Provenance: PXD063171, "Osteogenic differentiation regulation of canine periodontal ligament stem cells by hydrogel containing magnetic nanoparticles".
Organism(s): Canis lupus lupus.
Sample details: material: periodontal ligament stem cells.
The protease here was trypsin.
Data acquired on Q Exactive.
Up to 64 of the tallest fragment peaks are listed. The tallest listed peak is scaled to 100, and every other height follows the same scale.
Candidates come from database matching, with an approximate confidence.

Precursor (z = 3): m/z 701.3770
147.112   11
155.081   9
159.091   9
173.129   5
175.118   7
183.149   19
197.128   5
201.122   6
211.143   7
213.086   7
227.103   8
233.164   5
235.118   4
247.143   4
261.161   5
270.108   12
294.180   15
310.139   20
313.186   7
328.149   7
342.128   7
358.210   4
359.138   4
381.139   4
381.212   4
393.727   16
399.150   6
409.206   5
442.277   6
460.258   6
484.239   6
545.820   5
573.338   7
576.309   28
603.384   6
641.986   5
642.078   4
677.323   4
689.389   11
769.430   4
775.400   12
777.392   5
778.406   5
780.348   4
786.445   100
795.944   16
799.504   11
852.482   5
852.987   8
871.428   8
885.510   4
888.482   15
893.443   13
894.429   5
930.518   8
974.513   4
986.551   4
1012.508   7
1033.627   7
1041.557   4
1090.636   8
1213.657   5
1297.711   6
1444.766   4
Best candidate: GPDELWNSLGPHPVPVIFK
Posterior probability: 99%
Modified residues: none
Calculated mass: 2101.0997 Da
Precursor mass error: +4.5 ppm
Protein match: Exostosin-like 2 (EXTL2, A0A8C0PZY2)
Precursor neutral mass: 2101.109 Da
Residues the ladder does not order: G1-P2, W6-L9, G10-H12, P13-V14, P15-I17
Matched peaks:
m/z 147.112: y1
m/z 294.180: y2
m/z 603.384: y5
m/z 799.504: y7
m/z 1090.636: y10
m/z 545.820: y10^2
m/z 795.944: y14^2
m/z 852.482: y15^2
m/z 974.513: y17^2
m/z 155.081: b2
m/z 270.108: b3
m/z 399.150: b4
m/z 381.139: b4-H2O
m/z 342.128: int(PDE)
m/z 159.091: imm W
m/z 852.987: y15^2+i